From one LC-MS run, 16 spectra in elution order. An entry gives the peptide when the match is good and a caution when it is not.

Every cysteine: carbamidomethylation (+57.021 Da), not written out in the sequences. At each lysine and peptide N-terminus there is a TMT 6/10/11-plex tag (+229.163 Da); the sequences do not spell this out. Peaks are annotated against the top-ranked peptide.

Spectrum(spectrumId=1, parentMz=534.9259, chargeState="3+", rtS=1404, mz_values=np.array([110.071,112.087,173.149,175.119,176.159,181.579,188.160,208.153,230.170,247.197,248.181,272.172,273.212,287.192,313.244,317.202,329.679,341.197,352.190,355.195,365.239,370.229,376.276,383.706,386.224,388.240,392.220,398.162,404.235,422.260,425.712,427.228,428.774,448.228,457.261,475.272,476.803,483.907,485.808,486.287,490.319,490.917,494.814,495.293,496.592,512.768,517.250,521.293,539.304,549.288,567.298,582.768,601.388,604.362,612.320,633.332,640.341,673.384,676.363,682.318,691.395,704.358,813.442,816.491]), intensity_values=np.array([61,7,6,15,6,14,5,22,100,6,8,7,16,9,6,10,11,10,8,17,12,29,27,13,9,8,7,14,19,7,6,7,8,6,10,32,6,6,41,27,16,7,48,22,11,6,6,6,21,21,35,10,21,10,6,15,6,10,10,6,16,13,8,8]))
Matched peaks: 110.07 is immonium H; 230.17 is cleaved tag; 317.20 is b1; 376.28 is y1; 386.22 is b2-H2O; 404.24 is b2; 490.32 is y2; 539.30 is a3; 549.29 is b3-H2O; 567.30 is b3; 604.36 is y3; 673.38 is y4-H3PO4; 676.36 is a4; 704.36 is b4
What it could be:
1. SSYHQS[+79.9663]NNK [0.99]

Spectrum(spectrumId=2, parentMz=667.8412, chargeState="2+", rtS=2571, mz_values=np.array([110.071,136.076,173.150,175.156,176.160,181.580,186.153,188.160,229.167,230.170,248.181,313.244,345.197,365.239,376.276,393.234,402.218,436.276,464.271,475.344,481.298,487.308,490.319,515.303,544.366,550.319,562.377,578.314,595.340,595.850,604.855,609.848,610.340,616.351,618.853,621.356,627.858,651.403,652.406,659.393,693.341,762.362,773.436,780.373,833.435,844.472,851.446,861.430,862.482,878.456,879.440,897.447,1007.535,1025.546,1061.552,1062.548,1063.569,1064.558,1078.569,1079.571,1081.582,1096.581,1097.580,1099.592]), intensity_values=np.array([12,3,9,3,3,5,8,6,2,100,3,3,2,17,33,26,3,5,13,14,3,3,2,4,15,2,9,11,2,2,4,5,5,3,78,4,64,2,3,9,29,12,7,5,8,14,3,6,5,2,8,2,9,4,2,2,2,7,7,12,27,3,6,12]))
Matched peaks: 136.08 is immonium Y; 230.17 is cleaved tag; 365.24 is a1; 376.28 is y1; 393.23 is b1; 436.28 is a2; 464.27 is b2; 475.34 is y2; 544.37 is y3-H3PO4; 550.32 is a3; 578.31 is b3; 618.85 is parent-H3PO4^2; 659.39 is y4-H3PO4; 693.34 is b4; 762.36 is b5-H3PO4; 773.44 is y5-H3PO4; 844.47 is y6-H3PO4; 861.43 is b6-H3PO4
What it could be:
1. YANDS[+79.9663]VK [0.99]

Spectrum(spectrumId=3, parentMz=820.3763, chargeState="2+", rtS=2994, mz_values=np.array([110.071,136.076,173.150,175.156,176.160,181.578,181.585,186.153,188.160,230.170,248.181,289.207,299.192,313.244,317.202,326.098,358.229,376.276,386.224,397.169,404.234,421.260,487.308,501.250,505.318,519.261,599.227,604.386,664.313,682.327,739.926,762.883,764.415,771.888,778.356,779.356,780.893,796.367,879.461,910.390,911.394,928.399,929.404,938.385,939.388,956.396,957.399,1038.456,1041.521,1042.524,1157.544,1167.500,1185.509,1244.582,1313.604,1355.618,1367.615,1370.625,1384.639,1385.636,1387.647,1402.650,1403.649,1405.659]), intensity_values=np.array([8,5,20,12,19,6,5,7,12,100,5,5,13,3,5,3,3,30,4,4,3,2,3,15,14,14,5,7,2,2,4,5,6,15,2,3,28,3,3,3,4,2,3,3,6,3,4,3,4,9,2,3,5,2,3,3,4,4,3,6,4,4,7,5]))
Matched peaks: 136.08 is immonium Y; 230.17 is cleaved tag; 376.28 is y1; 386.22 is b2-H3PO4; 397.17 is b1; 487.31 is y2-H2O; 501.25 is b3-H3PO4; 505.32 is y2; 599.23 is b3; 604.39 is y3; 664.31 is b4-H3PO4; 764.42 is y4; 778.36 is b5-H3PO4; 938.39 is b6-H3PO4; 1041.52 is y6
What it could be:
1. S[+79.9663]SDYNCVEK [0.85]
2. SS[+79.9663]DYNCVEK [0.15]
Localization is not certain.

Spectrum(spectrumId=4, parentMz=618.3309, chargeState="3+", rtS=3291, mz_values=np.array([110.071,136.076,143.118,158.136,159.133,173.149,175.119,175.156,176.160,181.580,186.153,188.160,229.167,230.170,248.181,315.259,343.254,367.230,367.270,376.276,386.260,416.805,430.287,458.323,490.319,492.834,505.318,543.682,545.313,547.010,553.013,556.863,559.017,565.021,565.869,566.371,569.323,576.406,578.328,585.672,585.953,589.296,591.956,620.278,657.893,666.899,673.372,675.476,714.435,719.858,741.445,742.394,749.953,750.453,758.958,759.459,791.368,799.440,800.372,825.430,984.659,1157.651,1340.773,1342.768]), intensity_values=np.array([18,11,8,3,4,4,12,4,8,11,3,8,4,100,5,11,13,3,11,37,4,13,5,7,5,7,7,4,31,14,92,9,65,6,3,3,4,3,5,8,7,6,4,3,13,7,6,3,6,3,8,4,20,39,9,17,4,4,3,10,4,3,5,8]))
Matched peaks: 230.17 is cleaved tag; 315.26 is a1; 343.25 is b1; 367.27 is y2^2; 376.28 is y1; 416.81 is y3^2; 430.29 is b2; 458.32 is y4-H3PO4^2; 545.31 is b3; 585.67 is parent-H3PO4^3; 673.37 is b4; 742.39 is b5-H3PO4
What it could be:
1. ISDQS[+79.9663]T[+79.9663]VKK [0.99]

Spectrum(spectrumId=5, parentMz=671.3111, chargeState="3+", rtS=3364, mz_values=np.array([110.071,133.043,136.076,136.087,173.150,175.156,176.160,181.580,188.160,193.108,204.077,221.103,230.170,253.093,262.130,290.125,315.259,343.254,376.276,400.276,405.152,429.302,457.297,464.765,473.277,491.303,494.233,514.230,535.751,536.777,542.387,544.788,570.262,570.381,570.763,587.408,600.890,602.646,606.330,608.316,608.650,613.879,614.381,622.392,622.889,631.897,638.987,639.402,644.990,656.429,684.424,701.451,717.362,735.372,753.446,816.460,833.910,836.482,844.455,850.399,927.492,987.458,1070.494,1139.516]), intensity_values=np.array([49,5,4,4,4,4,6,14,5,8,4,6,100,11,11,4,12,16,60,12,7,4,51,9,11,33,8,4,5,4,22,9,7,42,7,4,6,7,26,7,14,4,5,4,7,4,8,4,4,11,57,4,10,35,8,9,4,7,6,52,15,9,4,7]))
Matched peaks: 110.07 is immonium H; 133.04 is immonium C(cam); 230.17 is cleaved tag; 253.09 is HD internal; 315.26 is a1; 343.25 is b1; 376.28 is y1; 400.28 is b2; 429.30 is a3; 457.30 is b3; 491.30 is y2; 494.23 is y6^2; 535.75 is y7-H3PO4^2; 542.39 is a4; 570.38 is b4; 606.33 is y3; 656.43 is a5; 684.42 is b5; 717.36 is y4-H2O; 735.37 is y4; 816.46 is a6; 844.46 is b6; 850.40 is y5; 927.49 is b7-H3PO4; 987.46 is y6; 1070.49 is y7-H3PO4
What it could be:
1. LGGLNCT[+79.9663]HDEDDK [0.99]

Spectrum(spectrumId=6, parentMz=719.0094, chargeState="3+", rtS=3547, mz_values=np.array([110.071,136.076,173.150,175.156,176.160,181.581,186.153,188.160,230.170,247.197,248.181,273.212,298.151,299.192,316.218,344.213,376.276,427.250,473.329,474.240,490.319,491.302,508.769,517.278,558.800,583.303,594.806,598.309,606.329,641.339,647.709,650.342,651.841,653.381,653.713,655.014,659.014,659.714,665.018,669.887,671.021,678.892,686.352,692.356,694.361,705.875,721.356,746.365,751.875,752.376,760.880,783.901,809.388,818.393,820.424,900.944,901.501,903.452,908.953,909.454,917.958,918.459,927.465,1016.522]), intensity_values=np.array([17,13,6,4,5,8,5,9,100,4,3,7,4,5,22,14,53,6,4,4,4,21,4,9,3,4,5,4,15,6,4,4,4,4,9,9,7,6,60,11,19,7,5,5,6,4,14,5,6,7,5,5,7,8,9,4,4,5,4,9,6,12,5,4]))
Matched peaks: 136.08 is immonium Y; 230.17 is cleaved tag; 316.22 is a1; 344.21 is b1; 376.28 is y1; 427.25 is b2-CH4SO; 491.30 is y2; 508.77 is y7-NH3^2; 517.28 is y7^2; 558.80 is y8-H2O^2; 606.33 is y3; 686.35 is parent-H3PO4^3; 705.88 is y10^2; 721.36 is y4; 783.90 is y12-H3PO4^2; 820.42 is y5; 1016.52 is y7-NH3
What it could be:
1. NM[+15.9949]SS[+79.9663]YLTGRVDDDK [0.50]
2. NM[+15.9949]S[+79.9663]SYLTGRVDDDK [0.40]
3. NM[+15.9949]SSYLT[+79.9663]GRVDDDK [0.05]
Localization is not certain.

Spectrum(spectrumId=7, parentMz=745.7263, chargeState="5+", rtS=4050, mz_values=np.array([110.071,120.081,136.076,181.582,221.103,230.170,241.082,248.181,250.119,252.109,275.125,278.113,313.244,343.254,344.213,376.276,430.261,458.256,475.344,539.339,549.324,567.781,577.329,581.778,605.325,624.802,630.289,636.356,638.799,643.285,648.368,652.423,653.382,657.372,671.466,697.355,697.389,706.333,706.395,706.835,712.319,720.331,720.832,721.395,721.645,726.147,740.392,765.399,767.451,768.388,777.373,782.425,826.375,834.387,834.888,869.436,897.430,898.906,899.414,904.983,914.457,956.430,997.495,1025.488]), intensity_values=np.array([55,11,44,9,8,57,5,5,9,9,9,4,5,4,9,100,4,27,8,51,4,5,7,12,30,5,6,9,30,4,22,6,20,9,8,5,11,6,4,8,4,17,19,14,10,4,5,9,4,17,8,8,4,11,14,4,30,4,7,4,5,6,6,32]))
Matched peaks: 110.07 is immonium H; 120.08 is immonium F; 136.08 is immonium Y; 230.17 is cleaved tag; 250.12 is NY-CO internal; 252.11 is HN internal; 275.13 is HH internal; 278.11 is NY internal; 344.21 is b1; 376.28 is y1; 430.26 is a2; 458.26 is b2; 539.34 is y2; 577.33 is a3; 581.78 is b7^2; 605.33 is b3; 630.29 is b8-NH3^2; 636.36 is y3-NH3; 638.80 is b8^2; 653.38 is y3; 720.33 is b9^2; 720.83 is b9^2+i; 740.39 is a4; 765.40 is y4-NH3; 768.39 is b4; 782.43 is y4; 834.39 is b11^2; 834.89 is b11^2+i; 869.44 is a5; 897.43 is b5; 898.91 is b12^2; 899.41 is b12^2+i; 997.50 is a6; 1025.49 is b6
What it could be:
1. NNFYEQHNYIDENATHHT[+79.9663]M[+15.9949]EEENYK [0.50]
2. NNFYEQHNYIDENAT[+79.9663]HHTM[+15.9949]EEENYK [0.45]
Localization is not certain.

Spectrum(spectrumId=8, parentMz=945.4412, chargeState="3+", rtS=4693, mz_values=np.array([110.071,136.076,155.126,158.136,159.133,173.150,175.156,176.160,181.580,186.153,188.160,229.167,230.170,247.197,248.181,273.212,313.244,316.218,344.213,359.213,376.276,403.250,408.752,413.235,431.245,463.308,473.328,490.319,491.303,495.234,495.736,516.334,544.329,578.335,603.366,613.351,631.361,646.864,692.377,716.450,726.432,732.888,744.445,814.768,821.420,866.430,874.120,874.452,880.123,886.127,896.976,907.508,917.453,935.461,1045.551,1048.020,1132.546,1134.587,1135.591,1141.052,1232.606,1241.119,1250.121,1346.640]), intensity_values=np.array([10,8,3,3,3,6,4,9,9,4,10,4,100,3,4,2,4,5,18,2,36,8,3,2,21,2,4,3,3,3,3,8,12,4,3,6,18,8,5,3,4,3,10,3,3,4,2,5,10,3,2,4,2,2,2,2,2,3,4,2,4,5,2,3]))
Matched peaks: 136.08 is immonium Y; 230.17 is cleaved tag; 316.22 is a1; 344.21 is b1; 376.28 is y1; 403.25 is a2; 413.24 is b2-H2O; 431.25 is b2; 491.30 is y2; 516.33 is a3; 544.33 is b3; 578.34 is y3; 603.37 is a4; 613.35 is b4-H2O; 631.36 is b4; 646.86 is y7^2; 692.38 is y4; 716.45 is a5; 726.43 is b5-H2O; 732.89 is y9^2; 744.45 is b5; 821.42 is y5; 907.51 is b6; 917.45 is y6-H2O; 935.46 is y6
What it could be:
1. NSISLYS[+79.9663]S[+79.9663]EGDKNENSDK [0.95]

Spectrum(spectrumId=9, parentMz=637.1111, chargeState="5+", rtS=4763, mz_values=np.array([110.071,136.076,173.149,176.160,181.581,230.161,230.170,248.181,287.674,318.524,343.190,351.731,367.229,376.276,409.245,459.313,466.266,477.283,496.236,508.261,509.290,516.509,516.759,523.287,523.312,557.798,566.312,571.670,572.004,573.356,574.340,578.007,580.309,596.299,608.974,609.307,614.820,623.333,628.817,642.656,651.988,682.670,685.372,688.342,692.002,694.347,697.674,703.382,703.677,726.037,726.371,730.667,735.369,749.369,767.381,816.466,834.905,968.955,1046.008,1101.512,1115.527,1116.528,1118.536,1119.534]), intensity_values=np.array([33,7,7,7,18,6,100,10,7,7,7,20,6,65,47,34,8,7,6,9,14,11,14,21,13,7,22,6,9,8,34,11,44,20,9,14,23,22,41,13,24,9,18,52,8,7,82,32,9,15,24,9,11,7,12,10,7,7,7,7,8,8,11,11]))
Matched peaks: 110.07 is immonium H; 230.17 is cleaved tag; 318.52 is b4^3; 367.23 is b1; 376.28 is y1; 459.31 is y2-CH4SO; 477.28 is b4^2; 523.31 is y2; 574.34 is y3-CH4SO; 596.30 is b3; 703.38 is y4-CH4SO; 749.37 is y4-H2O; 767.38 is y4; 816.47 is y5-CH4SO; 834.91 is b10-H3PO4^2; 1046.01 is b13-H3PO4^2
What it could be:
1. HNDKLS[+79.9663]CEEDREHILEDM[+15.9949]K [0.90]

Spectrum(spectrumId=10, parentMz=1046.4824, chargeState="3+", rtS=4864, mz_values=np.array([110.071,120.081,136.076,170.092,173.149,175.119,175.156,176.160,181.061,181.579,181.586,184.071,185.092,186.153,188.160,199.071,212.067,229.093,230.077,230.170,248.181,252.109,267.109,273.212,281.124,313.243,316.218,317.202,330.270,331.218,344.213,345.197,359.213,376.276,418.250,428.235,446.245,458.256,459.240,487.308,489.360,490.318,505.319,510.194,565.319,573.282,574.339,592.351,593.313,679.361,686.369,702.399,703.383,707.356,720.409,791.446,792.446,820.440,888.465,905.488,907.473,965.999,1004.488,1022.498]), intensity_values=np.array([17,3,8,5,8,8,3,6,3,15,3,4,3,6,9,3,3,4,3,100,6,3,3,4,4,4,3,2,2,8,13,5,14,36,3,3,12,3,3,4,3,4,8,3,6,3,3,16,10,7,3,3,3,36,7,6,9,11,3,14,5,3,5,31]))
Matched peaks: 120.08 is immonium F; 185.09 is PS internal; 230.08 is ND internal; 230.17 is cleaved tag; 331.22 is a1; 359.21 is b1; 376.28 is y1; 418.25 is a2; 428.24 is b2-H2O; 446.25 is b2; 487.31 is y2-H2O; 505.32 is y2; 565.32 is a3; 574.34 is y3-H2O; 592.35 is y3; 593.31 is b3; 679.36 is a4; 702.40 is y4-H2O; 703.38 is y4-NH3; 707.36 is b4; 720.41 is y4; 791.45 is y5; 792.45 is a5; 820.44 is b5; 888.47 is y6-NH3; 905.49 is y6; 907.47 is b6; 1004.49 is b7-H2O; 1022.50 is b7
What it could be:
1. ESFNISDPSTSQNDTS[+79.9663]NVNAQSEK [0.25]
2. ESFNISDPS[+79.9663]TSQNDTSNVNAQSEK [0.25]
3. ESFNISDPSTS[+79.9663]QNDTSNVNAQSEK [0.20]
4. ESFNISDPSTSQNDT[+79.9663]SNVNAQSEK [0.15]
Localization is not certain.

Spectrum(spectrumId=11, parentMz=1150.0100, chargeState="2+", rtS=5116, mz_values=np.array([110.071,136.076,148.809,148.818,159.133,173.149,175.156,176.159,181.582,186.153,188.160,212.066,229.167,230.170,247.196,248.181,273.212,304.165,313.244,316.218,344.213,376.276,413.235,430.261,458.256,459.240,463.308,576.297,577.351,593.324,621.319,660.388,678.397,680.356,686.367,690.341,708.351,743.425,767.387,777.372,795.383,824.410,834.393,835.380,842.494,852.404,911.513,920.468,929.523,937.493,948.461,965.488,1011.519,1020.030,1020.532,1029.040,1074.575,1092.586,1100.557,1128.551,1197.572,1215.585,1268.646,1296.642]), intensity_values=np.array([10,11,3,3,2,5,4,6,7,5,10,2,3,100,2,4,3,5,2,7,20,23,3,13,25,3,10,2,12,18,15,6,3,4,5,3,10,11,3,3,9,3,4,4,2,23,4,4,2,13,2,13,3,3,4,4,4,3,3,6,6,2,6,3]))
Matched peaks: 136.08 is immonium Y; 230.17 is cleaved tag; 316.22 is a1; 344.21 is b1; 376.28 is y1; 430.26 is a2; 458.26 is b2; 463.31 is y2; 577.35 is y3; 593.32 is a3; 621.32 is b3; 660.39 is y4-H3PO4; 680.36 is a4; 690.34 is b4-H2O; 708.35 is b4; 767.39 is a5; 777.37 is b5-H2O; 795.38 is b5; 824.41 is a6; 834.39 is b6-H2O; 835.38 is b6-NH3; 852.40 is b6; 937.49 is a7; 948.46 is b7-NH3; 965.49 is b7; 1100.56 is a8; 1128.55 is b8; 1197.57 is b9-H3PO4; 1296.64 is b10-H3PO4
What it could be:
1. NNYSSGIYS[+79.9663]VM[+15.9949]T[+79.9663]NSK [0.99]

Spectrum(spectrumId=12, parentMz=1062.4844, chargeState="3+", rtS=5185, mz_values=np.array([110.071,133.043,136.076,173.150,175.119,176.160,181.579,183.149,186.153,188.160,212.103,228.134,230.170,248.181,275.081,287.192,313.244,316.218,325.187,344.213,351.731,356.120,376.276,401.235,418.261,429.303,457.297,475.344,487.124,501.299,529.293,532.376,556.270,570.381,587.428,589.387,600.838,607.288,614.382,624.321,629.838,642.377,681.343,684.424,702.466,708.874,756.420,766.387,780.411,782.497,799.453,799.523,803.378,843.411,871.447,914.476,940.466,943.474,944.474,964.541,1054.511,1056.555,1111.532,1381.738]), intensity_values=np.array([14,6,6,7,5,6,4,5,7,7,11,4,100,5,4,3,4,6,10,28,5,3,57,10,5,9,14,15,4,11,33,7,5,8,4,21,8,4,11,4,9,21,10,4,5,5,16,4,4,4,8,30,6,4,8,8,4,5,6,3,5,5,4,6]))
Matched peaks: 133.04 is immonium C(cam); 230.17 is cleaved tag; 287.19 is b1; 325.19 is PLN internal; 376.28 is y1; 401.24 is b2; 475.34 is y2; 501.30 is a3; 529.29 is b3; 589.39 is y3; 614.38 is a4; 642.38 is b4; 702.47 is y4; 756.42 is b5; 782.50 is y5-NH3; 799.52 is y5; 871.45 is b6; 940.47 is b7-H3PO4; 1054.51 is b8-H3PO4; 1111.53 is b9-H3PO4
What it could be:
1. GNQINDS[+79.9663]NGCTNIGECNNDPLNVK [0.99]

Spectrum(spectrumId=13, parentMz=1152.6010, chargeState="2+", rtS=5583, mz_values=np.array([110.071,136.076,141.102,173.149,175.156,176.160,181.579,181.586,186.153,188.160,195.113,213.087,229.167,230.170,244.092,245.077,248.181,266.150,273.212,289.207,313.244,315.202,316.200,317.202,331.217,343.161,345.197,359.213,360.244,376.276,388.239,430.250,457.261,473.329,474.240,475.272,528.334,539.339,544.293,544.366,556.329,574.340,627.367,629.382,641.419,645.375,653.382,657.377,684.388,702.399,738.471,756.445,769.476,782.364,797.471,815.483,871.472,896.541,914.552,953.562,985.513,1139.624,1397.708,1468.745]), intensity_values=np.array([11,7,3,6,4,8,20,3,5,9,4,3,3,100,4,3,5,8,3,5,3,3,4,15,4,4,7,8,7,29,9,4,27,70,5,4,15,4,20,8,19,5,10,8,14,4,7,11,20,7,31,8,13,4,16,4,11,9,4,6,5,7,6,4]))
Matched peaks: 195.11 is PP internal; 230.17 is cleaved tag; 244.09 is GAD internal; 245.08 is DE internal; 266.15 is APP internal; 289.21 is a1; 317.20 is b1; 343.16 is VGAD internal; 360.24 is a2; 376.28 is y1; 388.24 is b2; 457.26 is b3-H3PO4; 473.33 is y2; 544.37 is y3; 556.33 is b4-H3PO4; 627.37 is b5-H3PO4; 641.42 is y4; 684.39 is b6-H3PO4; 738.47 is y5; 782.36 is b6; 797.47 is b7-H3PO4; 896.54 is b8-H3PO4; 953.56 is b9-H3PO4; 1139.62 is b11-H3PO4; 1397.71 is b13-H3PO4; 1468.75 is b14-H3PO4
What it could be:
1. SAS[+79.9663]VAGIVGADEEAPPAPK [0.99]

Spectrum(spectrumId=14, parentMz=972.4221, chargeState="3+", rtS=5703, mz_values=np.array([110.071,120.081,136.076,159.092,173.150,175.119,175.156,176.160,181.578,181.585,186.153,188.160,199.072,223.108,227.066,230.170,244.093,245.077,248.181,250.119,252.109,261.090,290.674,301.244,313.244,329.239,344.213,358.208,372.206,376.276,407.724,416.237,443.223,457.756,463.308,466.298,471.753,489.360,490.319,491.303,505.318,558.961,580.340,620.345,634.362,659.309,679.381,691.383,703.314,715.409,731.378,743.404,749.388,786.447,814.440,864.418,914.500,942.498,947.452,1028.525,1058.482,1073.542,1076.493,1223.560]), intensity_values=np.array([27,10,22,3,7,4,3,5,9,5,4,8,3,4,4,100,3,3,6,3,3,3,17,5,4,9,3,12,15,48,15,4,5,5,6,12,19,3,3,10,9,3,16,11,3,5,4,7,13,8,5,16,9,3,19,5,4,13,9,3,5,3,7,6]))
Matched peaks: 110.07 is immonium H; 120.08 is immonium F; 136.08 is immonium Y; 227.07 is ED-H2O internal; 230.17 is cleaved tag; 245.08 is ED internal; 252.11 is HN internal; 261.09 is ME internal; 290.67 is b3^2; 301.24 is a1; 329.24 is b1; 372.21 is b4^2; 376.28 is y1; 407.72 is b5^2; 466.30 is b2; 471.75 is b6^2; 491.30 is y2; 580.34 is b3; 620.35 is y3; 659.31 is b9^2; 715.41 is a4; 731.38 is y4-H2O; 743.40 is b4; 749.39 is y4; 786.45 is a5; 814.44 is b5; 864.42 is y5; 914.50 is a6; 942.50 is b6; 947.45 is y6-H3PO4; 1073.54 is b7; 1076.49 is y7-H3PO4; 1223.56 is y8-H3PO4
What it could be:
1. VHNYAQMEDNYFET[+79.9663]DEEDK [0.98]

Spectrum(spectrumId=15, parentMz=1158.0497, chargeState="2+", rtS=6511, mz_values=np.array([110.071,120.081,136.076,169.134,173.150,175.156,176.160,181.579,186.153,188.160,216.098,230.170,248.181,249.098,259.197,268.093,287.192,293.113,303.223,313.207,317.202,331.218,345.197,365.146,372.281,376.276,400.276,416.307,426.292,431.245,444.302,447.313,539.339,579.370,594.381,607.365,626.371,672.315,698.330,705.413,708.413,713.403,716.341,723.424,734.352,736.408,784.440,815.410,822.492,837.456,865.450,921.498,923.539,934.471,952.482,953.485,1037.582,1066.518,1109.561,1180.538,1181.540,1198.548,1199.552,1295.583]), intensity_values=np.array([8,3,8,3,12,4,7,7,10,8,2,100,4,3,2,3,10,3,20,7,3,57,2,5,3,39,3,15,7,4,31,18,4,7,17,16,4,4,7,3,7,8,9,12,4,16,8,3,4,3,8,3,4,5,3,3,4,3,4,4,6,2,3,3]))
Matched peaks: 120.08 is immonium F; 136.08 is immonium Y; 216.10 is NT internal; 230.17 is cleaved tag; 293.11 is YE internal; 303.22 is a1; 331.22 is b1; 376.28 is y1; 416.31 is a2; 426.29 is b2-H2O; 444.30 is b2; 447.31 is y2; 579.37 is a3; 594.38 is y3; 607.37 is b3; 705.41 is y4-H2O; 708.41 is a4; 723.42 is y4; 736.41 is b4; 822.49 is y5; 837.46 is a5; 865.45 is b5; 923.54 is y6; 934.47 is b6-H3PO4; 1037.58 is y7; 1180.54 is b8-H3PO4; 1181.54 is b8-H3PO4+i
What it could be:
1. TIYEES[+79.9663]MDNTVEFAK [0.95]

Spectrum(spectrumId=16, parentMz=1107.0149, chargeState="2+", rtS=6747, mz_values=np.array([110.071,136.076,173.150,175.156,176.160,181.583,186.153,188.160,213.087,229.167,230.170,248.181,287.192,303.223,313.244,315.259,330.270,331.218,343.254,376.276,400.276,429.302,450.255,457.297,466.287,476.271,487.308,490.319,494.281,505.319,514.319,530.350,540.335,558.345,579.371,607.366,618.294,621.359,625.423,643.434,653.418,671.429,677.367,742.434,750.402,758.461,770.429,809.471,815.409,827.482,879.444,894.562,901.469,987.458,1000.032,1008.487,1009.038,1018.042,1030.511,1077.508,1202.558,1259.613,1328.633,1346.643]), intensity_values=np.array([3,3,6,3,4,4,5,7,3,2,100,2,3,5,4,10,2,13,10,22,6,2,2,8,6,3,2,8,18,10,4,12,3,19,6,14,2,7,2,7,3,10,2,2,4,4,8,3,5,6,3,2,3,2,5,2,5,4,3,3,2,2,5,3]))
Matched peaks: 230.17 is cleaved tag; 315.26 is a1; 343.25 is b1; 376.28 is y1; 400.28 is b2; 429.30 is a3; 457.30 is b3; 490.32 is y2; 530.35 is a4; 540.34 is b4-H2O; 558.35 is b4; 621.36 is y3; 643.43 is a5; 653.42 is b5-H2O; 671.43 is b5; 750.40 is y4; 758.46 is b6; 827.48 is b7-H3PO4; 879.44 is y5; 1008.49 is y6; 1077.51 is y7-H3PO4
What it could be:
1. LGGTISS[+79.9663]IS[+79.9663]EEEMNK [0.95]

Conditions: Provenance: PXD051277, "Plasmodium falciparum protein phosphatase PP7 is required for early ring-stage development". The sample comes from Plasmodium falciparum 3D7. The protease here was trypsin. The spectra come from Orbitrap Eclipse, and fragmentation was by HCD.